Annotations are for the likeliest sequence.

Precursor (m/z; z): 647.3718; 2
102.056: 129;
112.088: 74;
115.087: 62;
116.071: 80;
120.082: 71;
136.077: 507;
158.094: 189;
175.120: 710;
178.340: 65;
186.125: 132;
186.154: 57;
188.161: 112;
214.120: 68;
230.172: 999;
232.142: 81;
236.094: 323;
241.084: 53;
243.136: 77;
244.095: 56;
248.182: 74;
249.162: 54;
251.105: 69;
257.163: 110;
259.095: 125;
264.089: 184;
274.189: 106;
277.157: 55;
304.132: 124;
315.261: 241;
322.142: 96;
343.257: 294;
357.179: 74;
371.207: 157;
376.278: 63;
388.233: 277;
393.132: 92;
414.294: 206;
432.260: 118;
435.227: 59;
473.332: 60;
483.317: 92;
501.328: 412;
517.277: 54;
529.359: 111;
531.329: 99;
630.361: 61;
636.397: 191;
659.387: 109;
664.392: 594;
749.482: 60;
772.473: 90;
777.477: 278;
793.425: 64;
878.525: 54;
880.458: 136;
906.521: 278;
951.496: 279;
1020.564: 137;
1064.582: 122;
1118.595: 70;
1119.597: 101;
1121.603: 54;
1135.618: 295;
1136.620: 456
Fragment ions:
175.120,y1 +R
274.189,y2 +V
388.233,y3 +N
517.277,y4 +E
630.361,y5 +L
793.425,y6 +Y
880.458,y7 +S
951.496,y8 +A
343.257,b1 +(+229.16)-L
414.294,b2 +A
501.328,b3 +S
664.392,b4 +Y
777.477,b5 +L
906.521,b6 +E
1020.564,b7 +N
158.094,y1-NH3
257.163,y2-NH3
371.207,y3-NH3
483.317,b3-H2O
315.261,a1
473.332,a3
636.397,a4
749.482,a5
878.525,a6
186.125,NV-CO internal
214.120,NV internal
243.136,LE internal
244.095,EN internal
249.162,YL-CO internal
251.105,SY internal
277.157,YL internal
304.132,ASY-H2O internal
322.142,ASY internal
357.179,LEN internal
435.227,ASYL internal
102.056,immonium E
112.088,immonium R-NH3
136.077,immonium Y
230.172,cleaved tag
ID: (+229.16)-LASYLENVR (prob. 99%)
PTMs: a TMT 6/10/11-plex tag on the N-terminus | Elemental formula: C55[13C]4H97N14[15N]O17 | Calculated monoisotopic mass: 1292.7291 Da | Precursor mass error: -0.1 ppm | Explained intensity: 71% | Species: Homo sapiens | Order taken from the database: none

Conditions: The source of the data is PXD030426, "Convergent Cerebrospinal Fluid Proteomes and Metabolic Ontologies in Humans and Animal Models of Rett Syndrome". Organisms in this study: Homo sapiens and Rattus norvegicus. Tissue lysed in 8 M urea Tris buffer with protease and phosphatase inhibitors, trypsin digested overnight, TMT labelled and pooled; analysed on Orbitrap Fusion Lumos. The peptides result from digestion with trypsin. Fragment spectra were generated by HCD and measured on Orbitrap Fusion Lumos.